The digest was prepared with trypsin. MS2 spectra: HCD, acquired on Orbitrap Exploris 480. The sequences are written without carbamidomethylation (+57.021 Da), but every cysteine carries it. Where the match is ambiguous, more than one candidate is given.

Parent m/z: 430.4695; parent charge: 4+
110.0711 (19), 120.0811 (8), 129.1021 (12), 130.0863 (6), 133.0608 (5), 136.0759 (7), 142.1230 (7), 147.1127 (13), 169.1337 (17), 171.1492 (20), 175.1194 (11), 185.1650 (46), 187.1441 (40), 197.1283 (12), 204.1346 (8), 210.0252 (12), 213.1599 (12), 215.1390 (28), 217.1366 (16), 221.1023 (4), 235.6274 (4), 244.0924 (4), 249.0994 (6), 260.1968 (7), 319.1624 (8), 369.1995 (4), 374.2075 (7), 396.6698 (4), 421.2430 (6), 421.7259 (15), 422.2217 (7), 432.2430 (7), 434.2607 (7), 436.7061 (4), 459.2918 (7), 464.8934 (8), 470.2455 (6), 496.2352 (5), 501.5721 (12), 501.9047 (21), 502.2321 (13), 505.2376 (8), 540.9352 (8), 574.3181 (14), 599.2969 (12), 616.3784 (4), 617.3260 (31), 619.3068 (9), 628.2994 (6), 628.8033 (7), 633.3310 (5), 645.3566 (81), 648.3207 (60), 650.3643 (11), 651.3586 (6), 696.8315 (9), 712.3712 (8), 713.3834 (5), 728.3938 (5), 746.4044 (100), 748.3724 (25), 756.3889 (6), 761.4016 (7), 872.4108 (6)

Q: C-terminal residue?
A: Arginine (R)

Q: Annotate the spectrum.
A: 175.1194 [y1 +R]; 369.1995 [y3 +HG]; 470.2455 [y4 +T]; 235.6274 [y4(2+)]; 599.2969 [y5 +E]; 712.3712 [y6 +I]; 872.4108 [y7 +C]; 436.7061 [y7(2+)]; 505.2376 [y8(2+) +H]; 628.2994 [y10(2+) +FV]; 696.8315 [y11(2+) +H]; 464.8934 [y11(3+)]; 496.2352 [y8-H2O(2+)]; 619.3068 [y10-H2O(2+)]; 171.1492 [a2]; 110.0711 [Imm-H]; 120.0811 [Imm-F]; 628.8033 [y10(2+) 13C]

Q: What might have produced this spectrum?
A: VVQHFVHCIETHGR
Est. probability: 99%
Close rivals: none

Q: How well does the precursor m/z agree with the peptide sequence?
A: From the calculated m/z, 430.4690, an error of +1.0 ppm follows.

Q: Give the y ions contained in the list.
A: y1, y3, y4, y5, y6, y7, y8, y10 and y11.

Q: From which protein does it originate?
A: Inositol 1,4,5-trisphosphate-gated calcium channel ITPR1 (Itpr1, P11881), residues 1291 to 1304; number of other genes with the same peptide: 1.